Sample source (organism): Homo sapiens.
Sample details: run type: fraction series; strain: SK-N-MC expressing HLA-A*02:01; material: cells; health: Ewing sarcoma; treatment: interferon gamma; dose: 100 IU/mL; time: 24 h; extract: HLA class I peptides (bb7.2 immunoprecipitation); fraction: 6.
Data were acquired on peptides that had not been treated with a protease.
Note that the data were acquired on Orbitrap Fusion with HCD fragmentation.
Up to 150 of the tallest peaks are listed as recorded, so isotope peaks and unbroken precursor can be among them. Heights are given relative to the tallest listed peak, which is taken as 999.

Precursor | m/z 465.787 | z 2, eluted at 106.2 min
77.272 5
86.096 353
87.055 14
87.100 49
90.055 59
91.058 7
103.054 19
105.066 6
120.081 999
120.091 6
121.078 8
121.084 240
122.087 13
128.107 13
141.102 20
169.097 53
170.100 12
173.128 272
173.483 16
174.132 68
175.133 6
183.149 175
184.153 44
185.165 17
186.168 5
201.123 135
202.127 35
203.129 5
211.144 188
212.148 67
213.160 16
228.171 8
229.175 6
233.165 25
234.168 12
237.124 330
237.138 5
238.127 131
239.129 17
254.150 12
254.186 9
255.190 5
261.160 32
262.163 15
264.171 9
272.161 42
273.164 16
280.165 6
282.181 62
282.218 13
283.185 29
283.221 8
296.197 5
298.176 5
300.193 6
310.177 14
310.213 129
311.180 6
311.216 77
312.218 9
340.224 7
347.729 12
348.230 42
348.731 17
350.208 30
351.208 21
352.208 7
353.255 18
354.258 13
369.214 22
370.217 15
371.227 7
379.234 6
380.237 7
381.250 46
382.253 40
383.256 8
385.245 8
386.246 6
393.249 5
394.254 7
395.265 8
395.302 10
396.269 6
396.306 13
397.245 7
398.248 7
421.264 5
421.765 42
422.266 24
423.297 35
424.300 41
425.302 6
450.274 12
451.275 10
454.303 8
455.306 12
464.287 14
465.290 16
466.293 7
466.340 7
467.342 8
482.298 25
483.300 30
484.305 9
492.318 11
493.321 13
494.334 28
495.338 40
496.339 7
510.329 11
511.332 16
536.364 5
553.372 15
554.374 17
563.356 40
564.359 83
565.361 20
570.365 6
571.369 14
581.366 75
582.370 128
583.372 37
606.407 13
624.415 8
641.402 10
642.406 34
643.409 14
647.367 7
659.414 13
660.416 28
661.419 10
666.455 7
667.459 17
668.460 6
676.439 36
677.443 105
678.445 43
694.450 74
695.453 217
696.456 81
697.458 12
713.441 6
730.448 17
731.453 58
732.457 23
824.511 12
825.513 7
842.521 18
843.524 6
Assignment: SIAPIVIFA [confident, 99%]
Modified residues: none; Calculated monoisotopic mass: 929.5586 Da; Matched intensity: 67%; Bonds covered: 7 of 8; Protein: RuvB-like 1 (RUVBL1, Q9Y265); Location: 322-330; Taxon: Homo sapiens
Explained peaks: 86.096 imm. L/I | 87.100 imm. L/I+i | 90.055 y1 | 91.058 y1+i | 120.081 imm. F | 121.084 imm. F+i | 122.087 imm. F+2i | 141.102 int AP-CO | 169.097 int AP | 170.100 int AP+i | 173.128 a2 | 174.132 a2+i | 175.133 a2+2i | 183.149 int PI-CO | 184.153 int PI-CO+i | 185.165 int IV-CO | 186.168 int IV-CO+i | 201.123 b2 | 202.127 b2+i | 203.129 b2+2i | 211.144 int PI | 212.148 int PI+i | 213.160 int IV | 233.165 int IF-CO | 237.124 y2 | 238.127 y2+i | 239.129 y2+2i | 254.150 b3-H2O | 261.160 int IF | 272.161 b3 | 273.164 b3+i | 282.181 int IAP | 310.213 int PIV | 350.208 y3 | 369.214 b4 | 381.250 int APIV | 395.265 int IAPI | 423.297 int PIVI | 454.303 a5 | 482.298 b5 | 553.372 a6 | 563.356 b6-H2O | 570.365 int PIVIF | 581.366 b6 | 659.414 y6 | 666.455 a7 | 676.439 b7-H2O | 694.450 b7 | 730.448 y7